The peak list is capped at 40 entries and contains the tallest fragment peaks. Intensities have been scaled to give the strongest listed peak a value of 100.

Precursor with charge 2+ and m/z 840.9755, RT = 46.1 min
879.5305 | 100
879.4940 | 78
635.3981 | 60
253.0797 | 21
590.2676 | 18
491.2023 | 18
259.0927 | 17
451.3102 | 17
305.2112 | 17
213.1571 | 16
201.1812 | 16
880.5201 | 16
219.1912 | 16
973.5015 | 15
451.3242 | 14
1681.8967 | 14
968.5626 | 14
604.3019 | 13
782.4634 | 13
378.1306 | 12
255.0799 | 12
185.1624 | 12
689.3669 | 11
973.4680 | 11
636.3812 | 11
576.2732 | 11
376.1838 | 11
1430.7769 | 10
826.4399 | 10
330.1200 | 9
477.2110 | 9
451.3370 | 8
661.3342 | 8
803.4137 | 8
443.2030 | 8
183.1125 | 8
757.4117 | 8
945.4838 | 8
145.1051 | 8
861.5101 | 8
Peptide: LVVDDFLPFPSK[+304.2054] [90%]
Modifications: an iTRAQ 8-plex tag on K12
Formula: C74[13C]7H125N16[15N]O21
Calculated mass: 1679.9441 Da
Error: -4.6 ppm
Cleavages seen: 5 of 11
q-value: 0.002
Precursor neutral mass: 1679.936 Da
Stretches of unproven order: L1-V2, V3-L7, P10-S11
Ions assigned: 185.1624: a2; 213.1571: b2; 305.2112: whole tag; 376.1838: internal-DFL; 451.3242: y1; 635.3981: y3; 782.4634: y4; 861.5101: y5-H2O; 879.5305: y5

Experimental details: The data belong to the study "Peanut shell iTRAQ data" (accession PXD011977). The sample under study is from Arachis hypogaea. Experimental condition: run type: fraction series; material: shell; extract: high-pH reversed-phase peptide fraction; itraq channels: mixed treatment conditions. Proteins were proteolysed with trypsin. Run on TripleTOF 5600.